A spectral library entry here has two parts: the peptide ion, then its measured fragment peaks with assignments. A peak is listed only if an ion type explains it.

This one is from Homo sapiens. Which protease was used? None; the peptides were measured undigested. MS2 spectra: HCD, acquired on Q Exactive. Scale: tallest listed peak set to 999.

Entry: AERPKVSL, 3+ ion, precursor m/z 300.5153
70.066 120 immonium P
72.082 315 immonium V
84.045 104 immonium E-18
84.081 123 immonium K-17
86.097 999 immonium L/I
102.055 79 immonium E
132.102 177 y1
173.092 112 a2
219.134 117 y2
332.200 145 b6-18^2
350.231 80 y6^2
375.715 58 b7-18^2
384.722 122 b7^2
405.745 90 y7-18^2
414.751 308 y7^2
Confidence in the match: 0.90